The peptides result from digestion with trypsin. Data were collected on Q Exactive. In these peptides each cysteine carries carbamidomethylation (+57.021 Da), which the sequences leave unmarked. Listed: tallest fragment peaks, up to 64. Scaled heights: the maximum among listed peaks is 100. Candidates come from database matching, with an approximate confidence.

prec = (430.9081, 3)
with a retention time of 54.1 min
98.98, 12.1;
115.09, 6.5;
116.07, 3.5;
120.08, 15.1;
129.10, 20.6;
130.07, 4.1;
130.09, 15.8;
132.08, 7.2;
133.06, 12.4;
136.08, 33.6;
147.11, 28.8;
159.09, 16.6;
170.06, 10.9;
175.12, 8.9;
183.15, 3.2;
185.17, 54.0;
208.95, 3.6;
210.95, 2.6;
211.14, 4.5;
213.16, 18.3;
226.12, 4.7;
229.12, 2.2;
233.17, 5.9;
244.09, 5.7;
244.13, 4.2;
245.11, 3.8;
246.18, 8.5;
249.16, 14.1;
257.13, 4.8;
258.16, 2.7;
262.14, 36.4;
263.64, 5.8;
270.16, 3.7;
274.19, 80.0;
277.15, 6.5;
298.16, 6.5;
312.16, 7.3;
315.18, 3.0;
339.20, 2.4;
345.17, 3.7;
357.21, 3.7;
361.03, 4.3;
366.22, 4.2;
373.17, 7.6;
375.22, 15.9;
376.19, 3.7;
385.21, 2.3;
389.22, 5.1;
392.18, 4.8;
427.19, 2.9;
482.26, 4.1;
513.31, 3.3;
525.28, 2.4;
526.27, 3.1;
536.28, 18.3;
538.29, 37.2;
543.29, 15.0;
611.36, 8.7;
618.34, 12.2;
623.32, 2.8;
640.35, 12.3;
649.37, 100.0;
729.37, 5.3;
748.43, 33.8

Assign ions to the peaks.
147.11 → y1
262.14 → y2
375.22 → y3
538.29 → y4
315.18 → b2
543.29 → b4
640.35 → b5
129.10 → y1-H2O
130.09 → y1-NH3
244.13 → y2-H2O
245.11 → y2-NH3
357.21 → y3-H2O
298.16 → b2-NH3
525.28 → b4-H2O
526.27 → b4-NH3
263.64 → b4-NH3^2
623.32 → b5-NH3
312.16 → b5-NH3^2
392.18 → internal YLD
136.08 → Y immonium
159.09 → W immonium

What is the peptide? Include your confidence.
{"WKIDPLYLDK": 0.99}
Probable co-eluting peptide: IVLFDVR (2+), giving y1 175.12, b2 213.16, y2 274.19, y3 389.22, y4 536.28, y5 649.37, y6 748.43